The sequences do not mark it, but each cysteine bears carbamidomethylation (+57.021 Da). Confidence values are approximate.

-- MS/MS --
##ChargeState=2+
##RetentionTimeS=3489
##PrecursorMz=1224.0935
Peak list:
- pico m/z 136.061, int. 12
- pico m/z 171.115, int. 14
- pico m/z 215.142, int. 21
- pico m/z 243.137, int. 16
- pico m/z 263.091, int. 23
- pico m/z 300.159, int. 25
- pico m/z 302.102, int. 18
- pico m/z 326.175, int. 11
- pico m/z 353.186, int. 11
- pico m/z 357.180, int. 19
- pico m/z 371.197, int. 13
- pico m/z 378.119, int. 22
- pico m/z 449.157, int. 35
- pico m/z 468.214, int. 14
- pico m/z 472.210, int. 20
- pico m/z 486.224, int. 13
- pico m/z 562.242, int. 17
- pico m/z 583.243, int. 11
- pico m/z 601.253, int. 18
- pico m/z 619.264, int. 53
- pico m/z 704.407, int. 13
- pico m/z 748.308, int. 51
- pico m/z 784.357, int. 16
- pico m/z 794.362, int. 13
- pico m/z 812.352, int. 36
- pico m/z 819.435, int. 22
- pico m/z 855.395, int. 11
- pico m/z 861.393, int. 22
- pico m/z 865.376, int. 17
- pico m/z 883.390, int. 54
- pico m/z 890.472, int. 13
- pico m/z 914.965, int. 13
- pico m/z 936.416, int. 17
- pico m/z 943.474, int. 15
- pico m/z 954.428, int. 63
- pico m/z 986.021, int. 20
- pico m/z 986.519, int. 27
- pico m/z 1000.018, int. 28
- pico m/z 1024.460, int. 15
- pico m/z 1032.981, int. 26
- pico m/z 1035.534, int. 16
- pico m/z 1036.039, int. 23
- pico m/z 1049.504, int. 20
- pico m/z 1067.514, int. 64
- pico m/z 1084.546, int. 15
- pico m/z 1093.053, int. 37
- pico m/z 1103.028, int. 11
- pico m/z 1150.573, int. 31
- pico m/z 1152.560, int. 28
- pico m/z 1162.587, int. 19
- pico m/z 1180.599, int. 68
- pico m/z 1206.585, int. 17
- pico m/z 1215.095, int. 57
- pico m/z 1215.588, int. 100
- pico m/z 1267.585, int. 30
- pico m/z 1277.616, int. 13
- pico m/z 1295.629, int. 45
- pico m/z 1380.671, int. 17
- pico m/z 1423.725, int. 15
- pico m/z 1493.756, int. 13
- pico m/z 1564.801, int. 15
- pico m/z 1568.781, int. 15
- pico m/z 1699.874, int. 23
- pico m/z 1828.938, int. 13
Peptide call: ELTSEDHAALIDKYIEGLADDE, 99%
Error: +13.8 ppm
Matched intensity: 85%
Backbone bonds with an ion: 16 of 21
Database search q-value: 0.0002
Source protein: ATP synthase subunit b (atpF, A0AAW9JYK0)
Position in protein: 147-168
Protein's organism: Carnobacterium maltaromaticum
Observed mass: 2446.172 Da
Residues the ladder does not order: E1-L2, T3-H7
Labelled peaks: 171.115 int(GL); 215.142 a2; 243.137 b2; 263.091 y2; 300.159 int(IEG); 302.102 int(ADD); 326.175 b3-18; 357.180 int(GLAD); 371.197 int(EGLA); 378.119 y3; 449.157 y4; 562.242 y5; 601.253 y6-18; 619.264 y6; 748.308 y7; 784.357 a7; 812.352 b7; 855.395 a8; 861.393 y8; 865.376 b8-18; 883.390 b8; 914.965 b16^2+; 936.416 b9-18; 943.474 b17^2+; 954.428 b9; 1000.018 b18^2+; 1024.460 y9; 1035.534 b19^2+; 1036.039 b19^2+ isotope; 1049.504 b10-18; 1067.514 b10; 1084.546 b20-17^2+; 1093.053 b20^2+; 1103.028 y20^2+; 1150.573 b21^2+; 1152.560 y10; 1162.587 b11-18; 1180.599 b11; 1215.095 p-18^2+; 1215.588 p-17^2+; 1267.585 y11; 1277.616 b12-18; 1295.629 b12; 1380.671 y12; 1423.725 b13; 1493.756 y13; 1564.801 y14; 1568.781 b14-18; 1699.874 b15

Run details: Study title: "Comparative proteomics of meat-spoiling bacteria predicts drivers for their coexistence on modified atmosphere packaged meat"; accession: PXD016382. Conditions of this sample: material: bacterial cells; medium: meat simulation medium; time: exponential growth phase. Digested with trypsin. The measurements used Q Exactive HF-X as the mass spectrometer and HCD for fragmentation.